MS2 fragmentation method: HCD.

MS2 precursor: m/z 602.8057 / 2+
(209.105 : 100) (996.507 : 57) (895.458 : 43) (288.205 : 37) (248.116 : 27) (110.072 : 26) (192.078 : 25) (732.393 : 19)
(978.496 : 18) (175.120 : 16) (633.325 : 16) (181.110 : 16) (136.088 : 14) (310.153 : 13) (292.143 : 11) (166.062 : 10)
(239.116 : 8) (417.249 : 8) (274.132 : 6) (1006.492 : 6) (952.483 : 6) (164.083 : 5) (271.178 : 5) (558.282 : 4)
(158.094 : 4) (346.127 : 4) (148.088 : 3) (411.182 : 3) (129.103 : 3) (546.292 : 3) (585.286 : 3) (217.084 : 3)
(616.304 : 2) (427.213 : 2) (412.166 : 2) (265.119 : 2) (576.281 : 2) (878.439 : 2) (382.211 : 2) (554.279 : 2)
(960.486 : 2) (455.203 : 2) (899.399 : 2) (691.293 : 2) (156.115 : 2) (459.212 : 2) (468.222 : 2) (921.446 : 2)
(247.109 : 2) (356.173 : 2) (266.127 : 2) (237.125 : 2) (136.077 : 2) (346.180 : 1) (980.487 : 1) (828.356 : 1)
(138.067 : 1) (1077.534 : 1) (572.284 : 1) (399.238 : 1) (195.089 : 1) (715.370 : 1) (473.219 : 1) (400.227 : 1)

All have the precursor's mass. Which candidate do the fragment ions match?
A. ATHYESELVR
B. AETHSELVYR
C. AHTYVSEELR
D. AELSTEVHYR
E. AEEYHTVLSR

C, which is AHTYVSEELR. b and y ions that find a matching peak: 5 for A, 1 for B, 13 for C, 1 for D and 1 for E.

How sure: confident, 99%
Fragment ions:
  175.12 y1
  288.21 y2
  417.25 y3
  546.29 y4
  633.33 y5
  732.39 y6
  895.46 y7
  996.51 y8
  209.11 b2
  310.15 b3
  473.22 b4
  572.28 b5
  459.21 b8^2
  158.09 y1-NH3
  271.18 y2-NH3
  399.24 y3-H2O
  400.23 y3-NH3
  616.30 y5-NH3
  715.37 y6-NH3
  878.44 y7-NH3
  978.50 y8-H2O
  558.28 y9-H2O^2
  292.14 b3-H2O
  455.20 b4-H2O
  554.28 b5-H2O
  899.40 b8-H2O
  181.11 a2
  217.08 SE internal
  237.13 TY-CO internal
  239.12 HT internal
  247.11 TY-H2O internal
  265.12 TY internal
  346.13 SEE internal
  110.07 immonium H
  136.08 immonium Y